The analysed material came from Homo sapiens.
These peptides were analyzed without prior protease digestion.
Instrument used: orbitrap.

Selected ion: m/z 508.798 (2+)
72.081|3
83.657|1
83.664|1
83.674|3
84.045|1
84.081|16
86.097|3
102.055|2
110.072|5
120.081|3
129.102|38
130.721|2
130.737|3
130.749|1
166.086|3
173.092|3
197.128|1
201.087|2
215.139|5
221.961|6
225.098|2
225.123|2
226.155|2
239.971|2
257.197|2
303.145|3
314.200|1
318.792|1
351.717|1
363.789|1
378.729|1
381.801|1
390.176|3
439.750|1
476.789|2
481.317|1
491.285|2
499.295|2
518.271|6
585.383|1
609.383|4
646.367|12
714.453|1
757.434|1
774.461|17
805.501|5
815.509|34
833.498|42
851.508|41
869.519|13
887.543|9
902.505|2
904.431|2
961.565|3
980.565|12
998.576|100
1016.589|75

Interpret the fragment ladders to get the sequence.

The precursor at m/z 508.798, charge 2+, has a neutral mass of 1015.581 Da.

y ladder, read from the C-terminal end, beginning with water plus a proton (19.018):
y1 166.086: +147.068 = F
y2 303.145: +137.059 = H
y3 390.176: +87.031 = S
y4 518.271: +128.095 = K
y5 646.367: +128.096 = K
y6 774.461: +128.094 = K
y7 887.543: +113.082 = L/I
Remainder from the last y ion to MH+: 129.05 = E

The b ladder begins at 1.007 (a proton) and is read from the N-terminus:
b 714.453: +713.446 = a stretch that the mass alone does not identify
b 851.508: +137.055 = H
How far from the last b ion to MH+ minus water? 147.07 = F

Peptide: ELKKKSHF | calculated mass: 1015.581 Da. The steps do not tell L from I, so the letters chosen there are not shown by the ladders.

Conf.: high
Fragment ions: 166.086 is y1 | 303.145 is y2 | 390.176 is y3 | 518.271 is y4 | 646.367 is y5 | 774.461 is y6 | 887.543 is y7 | 714.453 is b6 | 851.508 is b7 | 757.434 is y6-17 | 378.729 is y6-18^2 | 225.123 is b2-18 | 481.317 is b4-18 | 833.498 is b7-18 | 102.055 is a1 | 215.139 is a2 | 1016.589 is precursor | 84.045 is imm E-18 | 84.081 is imm K-17 | 86.097 is imm L/I | 110.072 is imm H | 120.081 is imm F